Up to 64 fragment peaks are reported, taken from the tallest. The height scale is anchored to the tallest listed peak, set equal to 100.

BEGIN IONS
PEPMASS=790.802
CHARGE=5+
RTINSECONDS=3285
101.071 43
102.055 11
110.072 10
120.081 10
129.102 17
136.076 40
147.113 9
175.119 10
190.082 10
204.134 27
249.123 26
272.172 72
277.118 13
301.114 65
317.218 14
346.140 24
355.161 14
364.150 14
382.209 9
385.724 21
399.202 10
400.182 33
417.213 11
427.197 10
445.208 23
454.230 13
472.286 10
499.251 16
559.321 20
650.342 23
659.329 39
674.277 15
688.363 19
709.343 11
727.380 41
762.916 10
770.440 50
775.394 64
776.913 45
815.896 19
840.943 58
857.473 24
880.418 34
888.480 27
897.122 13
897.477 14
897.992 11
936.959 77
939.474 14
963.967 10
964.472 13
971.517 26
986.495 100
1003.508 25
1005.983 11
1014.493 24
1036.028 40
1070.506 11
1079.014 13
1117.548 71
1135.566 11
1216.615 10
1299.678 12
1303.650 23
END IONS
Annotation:
1117.548 → y10-NH3
840.943 → b15^2+
770.440 → y7
776.913 → b14^2+
101.071 → immonium Q
727.380 → b13^2+
136.076 → immonium Y
204.134 → y2
888.480 → b16-H2O^2+
249.123 → internal EF-CO
971.517 → y9
857.473 → y8
1014.493 → y19^2+
445.208 → b4-NH3
650.342 → b11^2+
385.724 → y7^2+
129.102 → y1-H2O
355.161 → internal PQE
897.477 → b16^2+
317.218 → y3
939.474 → b26^3+
1079.014 → y20^2+
964.472 → y18^2+ 13C
277.118 → internal EF
454.230 → internal PQEV
1299.678 → b11
1070.506 → y20-NH3^2+
102.055 → immonium E
1005.983 → y19-NH3^2+
1135.566 → y21^2+
963.967 → y18^2+
110.072 → immonium H
120.081 → immonium F
147.113 → y1
382.209 → internal PGVQ
Candidate: VSM(+15.99)KPEFLHLTPGVQLETGGDHLGQQYNSPQEVIGK
Est. probability: 90%
Next best: -
Chemical formula: C174H273N47O56S; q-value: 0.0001; Source protein: Uridine 5'-monophosphate synthase (Umps, P13439); Position in protein: 406-441; Protein's organism: Mus musculus; Precursor neutral mass: 3948.974 Da; Order taken from the database: V1-T11, P12-G13, G19-Q26, P30-V33

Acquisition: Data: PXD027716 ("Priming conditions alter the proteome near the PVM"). The specimen is from Mus musculus. Sample details: strain: T. gondii ME49 expressing GFP and luciferase; material: bone marrow-derived dendritic cells; treatment: Toxoplasma gondii infection; time: 2 h post-infection. Enzyme: trypsin. Fragmentation was carried out by HCD, with Q Exactive HF as the instrument.